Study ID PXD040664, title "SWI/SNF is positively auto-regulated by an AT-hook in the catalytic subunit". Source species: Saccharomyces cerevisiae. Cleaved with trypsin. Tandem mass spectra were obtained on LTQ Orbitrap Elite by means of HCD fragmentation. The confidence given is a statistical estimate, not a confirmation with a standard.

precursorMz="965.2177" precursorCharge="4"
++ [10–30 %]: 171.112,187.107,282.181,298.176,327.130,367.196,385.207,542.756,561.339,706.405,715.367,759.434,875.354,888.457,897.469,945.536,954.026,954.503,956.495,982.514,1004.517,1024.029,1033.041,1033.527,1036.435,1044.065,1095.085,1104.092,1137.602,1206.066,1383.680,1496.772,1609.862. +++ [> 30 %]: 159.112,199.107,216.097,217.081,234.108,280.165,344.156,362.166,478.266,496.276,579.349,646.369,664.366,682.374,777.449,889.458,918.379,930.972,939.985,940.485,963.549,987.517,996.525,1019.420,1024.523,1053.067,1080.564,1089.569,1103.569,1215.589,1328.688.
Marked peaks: 234.11: y2, 362.17: y3, 1036.44: y10, 187.11: b2, 385.21: b4, 682.37: b7, 963.55: b10, 982.51: b20^2+, 1089.57: b22^2+, 216.10: y2-H2O, 217.08: y2-NH3, 344.16: y3-H2O, 875.35: y8-NH3, 367.20: b4-H2O, 664.37: b7-H2O, 945.54: b10-H2O, 1024.03: b21-H2O^2+, 1080.56: b22-H2O^2+, 159.11: a2, 280.17: VPT-H2O internal, 282.18: PIA internal, 298.18: VPT internal, 496.28: PTPSL internal, 579.35: PSLPIA internal, 1024.52: b21-H2O^2+ isotope
Candidate: SVPTPSLPIAPPVAPHDSEATLLTNSNN(deam)GSSNNNTQNT
Assignment confidence: tentative
Could also be: SVPTPSLPIAPPVAPHDSEATLLTN(deam)SNNGSSNNNTQNT, speculative; SVPTPSLPIAPPVAPHDSEATLLTNSNNGSSNNNTQNT via the M+1 peak, speculative; SVPTPSLPIAPPVAPHDSEATLLTNSN(deam)NGSSNNNTQNT, speculative
A deamidated peptide is hard to tell from a heavier isotope of the unmodified one.